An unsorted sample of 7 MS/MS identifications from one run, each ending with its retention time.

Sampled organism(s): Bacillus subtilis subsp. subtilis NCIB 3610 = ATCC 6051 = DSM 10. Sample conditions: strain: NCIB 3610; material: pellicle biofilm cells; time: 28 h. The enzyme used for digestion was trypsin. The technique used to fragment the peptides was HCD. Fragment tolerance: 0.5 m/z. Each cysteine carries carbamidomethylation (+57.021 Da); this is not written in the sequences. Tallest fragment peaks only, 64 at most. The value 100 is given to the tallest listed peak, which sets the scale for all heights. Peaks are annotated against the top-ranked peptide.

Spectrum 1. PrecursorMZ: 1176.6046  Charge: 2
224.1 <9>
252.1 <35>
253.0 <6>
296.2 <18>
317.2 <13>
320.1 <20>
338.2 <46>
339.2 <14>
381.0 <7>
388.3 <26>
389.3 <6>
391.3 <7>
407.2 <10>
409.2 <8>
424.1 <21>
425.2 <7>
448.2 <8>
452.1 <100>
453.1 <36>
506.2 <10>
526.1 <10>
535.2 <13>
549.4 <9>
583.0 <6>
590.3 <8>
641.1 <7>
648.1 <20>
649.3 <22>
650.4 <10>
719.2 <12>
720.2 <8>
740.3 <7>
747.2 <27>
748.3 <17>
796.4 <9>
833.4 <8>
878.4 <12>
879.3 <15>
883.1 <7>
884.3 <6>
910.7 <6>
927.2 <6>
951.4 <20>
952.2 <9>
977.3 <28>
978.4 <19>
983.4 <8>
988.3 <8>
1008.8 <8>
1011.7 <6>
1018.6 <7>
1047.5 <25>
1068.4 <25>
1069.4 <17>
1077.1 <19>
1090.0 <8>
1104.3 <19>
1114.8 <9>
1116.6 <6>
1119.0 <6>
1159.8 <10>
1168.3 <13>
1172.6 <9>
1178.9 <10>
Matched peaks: 317.2 -> y3+, 320.1 -> b3-H2O+, 338.2 -> b3+, 388.3 -> y4+, 389.3 -> y4+ 13C, 424.1 -> a4+, 452.1 -> b4+, 453.1 -> b4+ 13C, 535.2 -> y5+, 549.4 -> b5+, 648.1 -> b6+, 649.3 -> y6+, 650.4 -> y6+ 13C, 719.2 -> a7+, 747.2 -> b7+, 796.4 -> y7+, 878.4 -> b8+, 883.1 -> y8+, 977.3 -> b9+, 978.4 -> b9+ 13C, 1011.7 -> y10+, 1068.4 -> y11+, 1069.4 -> y11+ 13C
Putative IDs: {"AEHNPVVMVHGIGGASFNFAGIK": "99%"}
Recorded at 47.1 min

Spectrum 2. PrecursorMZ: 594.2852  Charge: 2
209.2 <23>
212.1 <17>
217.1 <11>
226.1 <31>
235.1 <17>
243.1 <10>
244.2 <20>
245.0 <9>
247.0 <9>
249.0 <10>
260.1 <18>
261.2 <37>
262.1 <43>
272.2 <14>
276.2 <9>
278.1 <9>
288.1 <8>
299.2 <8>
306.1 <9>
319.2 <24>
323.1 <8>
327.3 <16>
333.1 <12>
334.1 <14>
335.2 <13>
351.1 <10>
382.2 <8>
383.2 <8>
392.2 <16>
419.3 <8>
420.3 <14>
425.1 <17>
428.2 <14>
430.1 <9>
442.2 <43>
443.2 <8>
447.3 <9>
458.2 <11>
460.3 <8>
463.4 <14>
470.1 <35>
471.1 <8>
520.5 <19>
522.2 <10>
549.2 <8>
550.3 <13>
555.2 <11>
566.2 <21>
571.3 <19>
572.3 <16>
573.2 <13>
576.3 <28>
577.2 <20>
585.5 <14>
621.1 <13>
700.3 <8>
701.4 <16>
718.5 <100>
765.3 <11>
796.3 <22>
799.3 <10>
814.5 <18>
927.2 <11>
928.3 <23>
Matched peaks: 243.1 -> y2-H2O+, 244.2 -> b2-H2O+ or y2-NH3+, 261.2 -> y2+, 262.1 -> b2+, 333.1 -> b3+, 392.2 -> y3+, 419.3 -> y8-H2O++, 428.2 -> y8++, 442.2 -> a4+, 463.4 -> y4+, 470.1 -> b4+, 471.1 -> b4+ 13C, 549.2 -> b5-H2O+, 550.3 -> b5-NH3+, 585.5 -> p-H2O++, 621.1 -> y6+, 718.5 -> y7+, 796.3 -> b8+
Putative IDs: {"FNAHPTGAMNK": "99%"}
Recorded at 24.4 min

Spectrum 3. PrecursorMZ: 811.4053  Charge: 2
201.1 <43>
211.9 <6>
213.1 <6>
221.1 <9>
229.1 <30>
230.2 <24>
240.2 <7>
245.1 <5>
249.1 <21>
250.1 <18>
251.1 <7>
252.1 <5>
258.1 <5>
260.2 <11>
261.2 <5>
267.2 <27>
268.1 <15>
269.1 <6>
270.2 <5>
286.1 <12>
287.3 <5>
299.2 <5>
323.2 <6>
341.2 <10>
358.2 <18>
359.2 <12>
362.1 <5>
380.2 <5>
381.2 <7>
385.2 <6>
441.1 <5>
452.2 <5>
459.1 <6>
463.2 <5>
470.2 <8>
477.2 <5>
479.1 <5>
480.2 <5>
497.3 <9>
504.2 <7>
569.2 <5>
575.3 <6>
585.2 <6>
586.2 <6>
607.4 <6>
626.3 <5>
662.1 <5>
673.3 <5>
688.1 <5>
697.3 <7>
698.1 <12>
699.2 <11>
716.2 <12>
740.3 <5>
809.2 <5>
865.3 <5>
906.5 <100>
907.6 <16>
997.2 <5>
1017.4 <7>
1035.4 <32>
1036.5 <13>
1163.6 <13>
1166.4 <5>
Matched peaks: 201.1 -> a2+, 229.1 -> b2+, 286.1 -> y2-H2O+, 358.2 -> b3+, 504.2 -> y4+, 575.3 -> y5+, 716.2 -> b6+, 906.5 -> y8+, 907.6 -> y8+ 13C, 1017.4 -> y9-H2O+, 1035.4 -> y9+, 1036.5 -> y9+ 13C, 1163.6 -> y10+
Putative IDs: {"DIETKEPFSASIER": "99%"}
Recorded at 36.4 min

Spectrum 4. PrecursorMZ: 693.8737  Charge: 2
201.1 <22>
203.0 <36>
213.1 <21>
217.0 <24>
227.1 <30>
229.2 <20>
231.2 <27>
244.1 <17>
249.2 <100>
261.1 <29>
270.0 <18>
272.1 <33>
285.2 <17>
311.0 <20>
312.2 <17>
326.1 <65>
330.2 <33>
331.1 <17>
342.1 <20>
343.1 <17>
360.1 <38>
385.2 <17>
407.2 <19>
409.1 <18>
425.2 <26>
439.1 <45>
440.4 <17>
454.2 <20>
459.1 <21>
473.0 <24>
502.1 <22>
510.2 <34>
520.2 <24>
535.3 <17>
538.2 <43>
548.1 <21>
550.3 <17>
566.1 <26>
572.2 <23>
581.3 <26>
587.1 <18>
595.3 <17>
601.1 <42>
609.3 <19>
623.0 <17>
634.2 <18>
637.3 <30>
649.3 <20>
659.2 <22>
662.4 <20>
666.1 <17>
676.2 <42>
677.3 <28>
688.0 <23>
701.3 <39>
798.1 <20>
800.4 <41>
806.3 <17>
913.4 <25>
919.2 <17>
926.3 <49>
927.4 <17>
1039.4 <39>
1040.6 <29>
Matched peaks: 203.0 -> a2+, 213.1 -> b2-H2O+, 231.2 -> b2+, 249.2 -> y2+, 330.2 -> y3-H2O+, 342.1 -> b3-H2O+, 360.1 -> b3+, 473.0 -> b4+, 601.1 -> b5+, 926.3 -> b8+, 927.4 -> b8+ 13C, 1039.4 -> b9+, 1040.6 -> b9+ 13C
Putative IDs: {"VMELQPDLIVVM": "98%"}
Recorded at 65.9 min

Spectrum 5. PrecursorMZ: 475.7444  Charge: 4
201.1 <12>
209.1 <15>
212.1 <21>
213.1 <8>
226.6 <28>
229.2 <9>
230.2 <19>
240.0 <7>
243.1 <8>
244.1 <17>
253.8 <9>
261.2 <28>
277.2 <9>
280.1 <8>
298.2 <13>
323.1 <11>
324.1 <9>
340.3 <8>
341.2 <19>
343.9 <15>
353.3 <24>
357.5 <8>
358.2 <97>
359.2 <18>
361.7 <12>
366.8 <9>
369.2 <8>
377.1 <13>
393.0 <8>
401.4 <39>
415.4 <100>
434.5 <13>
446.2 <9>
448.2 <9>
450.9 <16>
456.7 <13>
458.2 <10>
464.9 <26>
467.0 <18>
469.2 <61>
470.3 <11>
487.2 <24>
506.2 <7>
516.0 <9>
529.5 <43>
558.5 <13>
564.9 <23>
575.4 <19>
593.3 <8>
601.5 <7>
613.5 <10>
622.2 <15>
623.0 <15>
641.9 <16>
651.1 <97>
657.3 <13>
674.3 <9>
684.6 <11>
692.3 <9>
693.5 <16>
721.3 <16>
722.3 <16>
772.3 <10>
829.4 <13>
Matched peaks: 243.1 -> y2-H2O+, 253.8 -> b5++, 261.2 -> y2+, 280.1 -> b3-H2O+, 298.2 -> b3+, 340.3 -> y3-H2O+, 341.2 -> y3-NH3+ or a4+, 358.2 -> y3+, 359.2 -> y3+ 13C, 369.2 -> b4+, 415.4 -> b8++ or b12+++, 464.9 -> b9++, 469.2 -> y4-H2O+, 470.3 -> y4-H2O+ 13C, 487.2 -> y4+, 506.2 -> b5+, 529.5 -> b10++, 564.9 -> b11++, 593.3 -> b6+, 622.2 -> b12++, 651.1 -> b13++, 657.3 -> y6+, 692.3 -> b7+, 772.3 -> y7+ or b15++, 829.4 -> b8+
Putative IDs: {"PSLAHSVHVEADGLEPNK": "99%"}
Recorded at 29.8 min

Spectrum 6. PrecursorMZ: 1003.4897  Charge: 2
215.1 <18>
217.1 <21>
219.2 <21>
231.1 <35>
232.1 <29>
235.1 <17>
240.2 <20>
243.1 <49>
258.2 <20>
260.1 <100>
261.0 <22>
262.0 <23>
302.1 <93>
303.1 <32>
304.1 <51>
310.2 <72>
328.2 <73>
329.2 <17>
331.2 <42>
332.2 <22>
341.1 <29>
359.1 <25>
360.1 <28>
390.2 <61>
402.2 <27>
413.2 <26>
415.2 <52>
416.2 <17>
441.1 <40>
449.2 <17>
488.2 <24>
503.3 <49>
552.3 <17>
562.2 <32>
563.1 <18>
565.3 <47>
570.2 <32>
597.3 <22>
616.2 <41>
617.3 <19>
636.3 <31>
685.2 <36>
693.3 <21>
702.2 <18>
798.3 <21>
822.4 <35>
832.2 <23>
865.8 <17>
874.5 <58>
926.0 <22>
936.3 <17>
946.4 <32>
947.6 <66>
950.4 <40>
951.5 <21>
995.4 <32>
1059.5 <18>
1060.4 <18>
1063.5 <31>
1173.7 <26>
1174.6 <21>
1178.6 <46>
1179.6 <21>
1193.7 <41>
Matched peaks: 231.1 -> b2+, 262.0 -> y2+, 302.1 -> b3+, 390.2 -> y4+, 415.2 -> b4+, 416.2 -> b4+ 13C, 503.3 -> y5+, 562.2 -> b5+, 616.2 -> y6+, 617.3 -> y6+ 13C, 946.4 -> y9+, 1059.5 -> y10+, 1060.4 -> b10+, 1173.7 -> y11+, 1174.6 -> y11+ 13C
Putative IDs: {"DDAIM[+15.9949]VGDNLNTDILGASR": "90%"}
Recorded at 47.4 min

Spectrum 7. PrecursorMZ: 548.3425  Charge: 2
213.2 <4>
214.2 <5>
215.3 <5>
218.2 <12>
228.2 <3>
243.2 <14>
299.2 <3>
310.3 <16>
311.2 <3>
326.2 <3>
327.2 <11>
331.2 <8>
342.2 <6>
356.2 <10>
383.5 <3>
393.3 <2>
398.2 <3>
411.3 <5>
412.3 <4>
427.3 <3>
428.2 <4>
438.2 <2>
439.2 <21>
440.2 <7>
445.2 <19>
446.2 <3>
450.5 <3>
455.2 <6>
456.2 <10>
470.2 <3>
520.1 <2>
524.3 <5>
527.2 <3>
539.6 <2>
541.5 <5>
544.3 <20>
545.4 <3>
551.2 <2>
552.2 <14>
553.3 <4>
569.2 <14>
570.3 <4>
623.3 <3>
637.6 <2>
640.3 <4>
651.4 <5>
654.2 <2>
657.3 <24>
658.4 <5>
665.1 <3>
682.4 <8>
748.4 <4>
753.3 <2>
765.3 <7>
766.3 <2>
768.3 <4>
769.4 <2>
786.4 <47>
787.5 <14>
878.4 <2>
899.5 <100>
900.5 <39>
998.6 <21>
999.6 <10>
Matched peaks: 218.2 -> y2+, 310.3 -> b3+, 331.2 -> y3+, 411.3 -> a4+, 427.3 -> y4-H2O+, 428.2 -> y4-NH3+, 439.2 -> b4+, 440.2 -> b4+ 13C, 445.2 -> y4+, 446.2 -> y4+ 13C, 544.3 -> y5+, 545.4 -> y5+ 13C, 552.2 -> b5+, 553.3 -> b5+ 13C, 651.4 -> b6+, 657.3 -> y6+, 658.4 -> y6+ 13C, 748.4 -> b7-NH3+, 765.3 -> b7+, 766.3 -> b7+ 13C, 768.3 -> y7-H2O+, 786.4 -> y7+, 787.5 -> y7+ 13C, 878.4 -> b8+, 899.5 -> y8+, 900.5 -> y8+ 13C, 998.6 -> y9+, 999.6 -> y9+ 13C
Putative IDs: {"PVIEIVNIAK": "99%"}
Recorded at 53.8 min